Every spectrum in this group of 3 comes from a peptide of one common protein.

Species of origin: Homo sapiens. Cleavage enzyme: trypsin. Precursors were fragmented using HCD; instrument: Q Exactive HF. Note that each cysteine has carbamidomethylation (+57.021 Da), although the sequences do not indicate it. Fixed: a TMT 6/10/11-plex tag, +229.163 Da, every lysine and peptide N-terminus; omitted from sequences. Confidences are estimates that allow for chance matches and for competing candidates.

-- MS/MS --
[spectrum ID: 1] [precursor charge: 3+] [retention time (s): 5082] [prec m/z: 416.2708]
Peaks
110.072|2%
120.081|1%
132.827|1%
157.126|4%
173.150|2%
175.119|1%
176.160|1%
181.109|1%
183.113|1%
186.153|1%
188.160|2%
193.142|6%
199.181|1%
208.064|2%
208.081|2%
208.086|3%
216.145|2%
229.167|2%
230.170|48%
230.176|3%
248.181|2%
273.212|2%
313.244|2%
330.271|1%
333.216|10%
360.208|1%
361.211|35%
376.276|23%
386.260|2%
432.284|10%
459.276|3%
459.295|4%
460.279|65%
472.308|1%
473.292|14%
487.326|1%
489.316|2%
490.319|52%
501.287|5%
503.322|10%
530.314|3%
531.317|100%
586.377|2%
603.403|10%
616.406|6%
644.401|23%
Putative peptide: MVALLNK [0.99]
Peak annotations:
230.17,cleaved tag
333.22,a1
361.21,b1
376.28,y1
432.28,a2
460.28,b2
472.31,y2-18
473.29,y2-17
490.32,y2
503.32,a3
531.32,b3
586.38,y3-17
603.40,y3
616.41,a4
644.40,b4

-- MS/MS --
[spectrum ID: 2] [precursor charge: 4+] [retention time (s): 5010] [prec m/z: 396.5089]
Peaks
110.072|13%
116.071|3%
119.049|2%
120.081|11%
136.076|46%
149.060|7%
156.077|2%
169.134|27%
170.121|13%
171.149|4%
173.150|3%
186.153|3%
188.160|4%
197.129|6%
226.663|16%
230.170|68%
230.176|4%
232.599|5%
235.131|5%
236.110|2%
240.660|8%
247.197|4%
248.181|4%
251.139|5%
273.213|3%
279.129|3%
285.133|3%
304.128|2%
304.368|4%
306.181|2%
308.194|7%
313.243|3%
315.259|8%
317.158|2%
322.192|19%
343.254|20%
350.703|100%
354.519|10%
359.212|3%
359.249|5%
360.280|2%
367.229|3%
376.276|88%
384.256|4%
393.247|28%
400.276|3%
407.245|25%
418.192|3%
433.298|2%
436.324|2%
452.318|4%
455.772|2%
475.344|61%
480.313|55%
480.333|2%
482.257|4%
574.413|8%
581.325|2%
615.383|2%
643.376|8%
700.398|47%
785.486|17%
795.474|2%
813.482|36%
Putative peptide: LHYGLPVVVK [0.99]
Peak annotations:
110.07,Imm-H
136.08,Imm-Y
169.13,internal-PV-28
197.13,internal-PV
230.17,cleaved tag
240.66,b2^2
315.26,a1
322.19,b3^2
343.25,b1
350.70,b4^2
359.25,y1-17
376.28,y1
407.25,b5^2
452.32,a2
455.77,b6^2
475.34,y2
480.31,b2
574.41,y3
615.38,a3
643.38,b3
700.40,b4
785.49,a5
795.47,b5-18
813.48,b5

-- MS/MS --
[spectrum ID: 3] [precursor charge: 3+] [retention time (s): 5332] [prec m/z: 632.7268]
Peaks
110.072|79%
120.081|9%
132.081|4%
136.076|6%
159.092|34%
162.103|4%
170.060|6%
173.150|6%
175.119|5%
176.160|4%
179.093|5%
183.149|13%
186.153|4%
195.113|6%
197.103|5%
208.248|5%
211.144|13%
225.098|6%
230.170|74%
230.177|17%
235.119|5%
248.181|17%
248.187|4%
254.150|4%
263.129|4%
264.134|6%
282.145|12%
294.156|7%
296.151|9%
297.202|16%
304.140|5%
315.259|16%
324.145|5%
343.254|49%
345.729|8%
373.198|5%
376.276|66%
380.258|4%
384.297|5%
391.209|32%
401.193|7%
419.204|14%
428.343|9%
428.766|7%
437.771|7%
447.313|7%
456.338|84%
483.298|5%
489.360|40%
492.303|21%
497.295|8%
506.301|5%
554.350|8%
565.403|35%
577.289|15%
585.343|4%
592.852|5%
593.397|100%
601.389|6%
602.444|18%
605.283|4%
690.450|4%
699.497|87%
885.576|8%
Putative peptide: LLHPPSHWPLIK [0.99]
Peak annotations:
110.07,Imm-H
159.09,Imm-W
183.15,internal-PL-28
195.11,internal-PP
197.10,internal-SH-28
211.14,internal-PL
225.10,internal-SH
230.17,cleaved tag
235.12,internal-HP
264.13,internal-PPS-18
282.15,internal-PPS
296.15,internal-HW-28
297.20,b3^2
315.26,a1
324.15,internal-HW
343.25,b1
345.73,b4^2
376.28,y1
419.20,internal-HPPS
428.34,a2
428.77,b6-18^2
437.77,b6^2
456.34,b2
489.36,y2
497.30,b7-18^2
506.30,b7^2
565.40,a3
593.40,b3
602.44,y3
605.28,internal-PPSHW
690.45,b4
699.50,y4
885.58,y5

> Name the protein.
Catenin beta-1 (CTNNB1, P35222).

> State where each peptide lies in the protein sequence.
MVALLNK (282-288), LHYGLPVVVK (487-496), LLHPPSHWPLIK (497-508).

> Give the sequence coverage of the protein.
Covered residues: 29/781 (4%).